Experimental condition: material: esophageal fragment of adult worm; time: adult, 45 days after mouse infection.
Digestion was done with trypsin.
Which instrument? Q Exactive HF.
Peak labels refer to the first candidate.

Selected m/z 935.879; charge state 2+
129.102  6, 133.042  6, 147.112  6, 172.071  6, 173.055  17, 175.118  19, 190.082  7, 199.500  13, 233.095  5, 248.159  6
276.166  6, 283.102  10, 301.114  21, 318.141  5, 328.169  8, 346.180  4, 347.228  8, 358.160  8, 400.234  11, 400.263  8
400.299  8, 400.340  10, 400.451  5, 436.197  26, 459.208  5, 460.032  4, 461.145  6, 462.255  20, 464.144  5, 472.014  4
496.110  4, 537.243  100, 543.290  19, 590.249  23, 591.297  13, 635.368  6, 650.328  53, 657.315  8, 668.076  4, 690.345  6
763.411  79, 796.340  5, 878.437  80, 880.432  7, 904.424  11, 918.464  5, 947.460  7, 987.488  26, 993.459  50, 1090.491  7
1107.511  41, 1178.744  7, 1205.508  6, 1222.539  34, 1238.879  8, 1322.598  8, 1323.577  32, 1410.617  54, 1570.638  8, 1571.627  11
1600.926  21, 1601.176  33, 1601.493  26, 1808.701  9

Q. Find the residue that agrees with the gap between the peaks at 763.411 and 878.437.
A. The separation is 115.026, consistent with aspartate (D) at residue mass 115.027.

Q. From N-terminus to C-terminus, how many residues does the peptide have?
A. 16 residues long.

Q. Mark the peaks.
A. 175.118 y1 | 276.166 y2 | 436.197 y3 | 537.243 y4 | 650.328 y5 | 763.411 y6 | 878.437 y7 | 993.459 y8 | 1107.511 y9 | 1222.539 y10 | 1323.577 y11 | 1410.617 y12 | 1570.638 y13 | 173.055 b2 | 301.114 b3 | 461.145 b4 | 1090.491 y9-NH3 | 1205.508 y10-NH3 | 283.102 b3-H2O | 464.144 int C(+57.02)STD | 133.042 immonium C(cam)

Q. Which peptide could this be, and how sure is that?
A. DGQC(+57.02)STDNN(+0.98)DIITC(+57.02)TR (almost certain, 98%)

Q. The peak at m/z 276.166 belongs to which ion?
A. The ion y2 accounts for m/z 276.166: the last 2 residues (TR), charge 1+.

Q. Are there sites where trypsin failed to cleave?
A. Zero missed sites.

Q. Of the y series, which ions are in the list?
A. y1, y2, y3, y4, y5, y6, y7, y8, y9, y10, y11, y12 and y13.

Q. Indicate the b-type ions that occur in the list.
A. b2, b3 and b4.